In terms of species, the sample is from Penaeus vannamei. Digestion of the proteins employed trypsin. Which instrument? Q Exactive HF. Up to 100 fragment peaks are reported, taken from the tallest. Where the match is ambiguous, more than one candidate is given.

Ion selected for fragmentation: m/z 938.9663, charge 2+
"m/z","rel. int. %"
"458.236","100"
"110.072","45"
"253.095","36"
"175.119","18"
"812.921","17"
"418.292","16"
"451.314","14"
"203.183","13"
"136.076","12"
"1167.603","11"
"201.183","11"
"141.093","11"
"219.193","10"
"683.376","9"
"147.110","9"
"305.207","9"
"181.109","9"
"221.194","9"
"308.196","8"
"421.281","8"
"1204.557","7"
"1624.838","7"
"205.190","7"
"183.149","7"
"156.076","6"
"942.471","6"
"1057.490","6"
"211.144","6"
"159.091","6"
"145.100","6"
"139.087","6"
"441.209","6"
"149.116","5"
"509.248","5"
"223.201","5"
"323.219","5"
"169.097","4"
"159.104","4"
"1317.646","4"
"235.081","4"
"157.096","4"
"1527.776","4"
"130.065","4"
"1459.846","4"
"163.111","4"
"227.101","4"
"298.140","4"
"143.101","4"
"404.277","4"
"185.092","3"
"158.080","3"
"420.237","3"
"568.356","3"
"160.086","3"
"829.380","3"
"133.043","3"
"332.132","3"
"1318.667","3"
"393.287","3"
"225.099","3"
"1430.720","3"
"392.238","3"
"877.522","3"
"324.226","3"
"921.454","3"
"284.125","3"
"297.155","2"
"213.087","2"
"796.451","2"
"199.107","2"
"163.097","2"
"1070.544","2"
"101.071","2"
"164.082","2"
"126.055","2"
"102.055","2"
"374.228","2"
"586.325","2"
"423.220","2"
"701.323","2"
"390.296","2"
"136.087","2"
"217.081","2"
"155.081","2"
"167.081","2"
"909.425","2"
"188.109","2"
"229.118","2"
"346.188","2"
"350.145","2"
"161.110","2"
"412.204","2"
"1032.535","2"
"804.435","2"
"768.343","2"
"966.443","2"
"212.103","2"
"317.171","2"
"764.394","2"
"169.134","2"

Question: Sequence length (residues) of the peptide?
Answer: 16 residues long.

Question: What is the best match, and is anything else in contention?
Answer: HDPPLLFDIQQDPGER - 0.99

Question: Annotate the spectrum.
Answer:
101.071	Imm-Q
102.055	Imm-E
110.072	Imm-H
155.081	int PG
175.119	y1
183.149	int PL-28
185.092	int DP-28
211.144	int PL
213.087	int DP
225.099	a2
229.118	int DI
235.081	b2-18
253.095	b2
284.125	int PGE
308.196	int PPL
324.226	int PLL
332.132	b3-18
350.145	b3
421.281	int PPLL
441.209	y4-17
458.236	y4
586.325	int PLLFD
683.376	int PPLLFD
701.323	y6
764.394	y13^2+
812.921	y14^2+
829.380	y7
942.471	y8
1057.490	y9
1204.557	y10
1317.646	y11
1430.720	y12
1527.776	y13
1624.838	y14

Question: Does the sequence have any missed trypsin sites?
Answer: It has none.